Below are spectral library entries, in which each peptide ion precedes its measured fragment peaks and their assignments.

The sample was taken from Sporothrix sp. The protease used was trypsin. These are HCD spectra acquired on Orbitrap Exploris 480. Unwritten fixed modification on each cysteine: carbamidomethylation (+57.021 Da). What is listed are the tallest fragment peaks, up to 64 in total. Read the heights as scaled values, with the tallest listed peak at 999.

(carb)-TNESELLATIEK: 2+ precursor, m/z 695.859
120.081 | 746
127.050 | 255
129.066 | 136
129.102 | 602 y1-H2O
130.086 | 202 y1-NH3
136.076 | 459
143.118 | 151
145.061 | 193 b1
147.113 | 397 y1
157.096 | 155
159.092 | 339
169.134 | 181
171.077 | 144
171.149 | 205
175.119 | 841
183.150 | 240
185.165 | 248
187.107 | 164
187.144 | 183
197.129 | 150
198.088 | 422
199.071 | 253
199.180 | 179
201.124 | 182
211.145 | 148
212.103 | 209
213.161 | 135
215.139 | 275
216.098 | 541
217.081 | 194
226.082 | 204
226.119 | 205
227.176 | 129
229.155 | 618
230.114 | 246
240.135 | 150
241.093 | 518 b2-H2O
244.093 | 471
244.130 | 238
258.145 | 272 y2-H2O
259.104 | 173 b2
268.166 | 201
276.156 | 344 y2
328.113 | 175
345.140 | 229
388.146 | 395 b3
389.240 | 301 y3
490.289 | 522 y4
561.326 | 604 y5
586.208 | 239 b5-H2O
597.331 | 156
615.845 | 313
665.374 | 302
673.356 | 603
674.413 | 634 y6
686.347 | 999
787.496 | 521 y7
902.535 | 203
916.541 | 378 y8
1003.570 | 754 y9
1074.577 | 170
1114.602 | 146 y10-H2O
1132.614 | 214 y10
1164.623 | 195
Confidence in the match: strong, 90%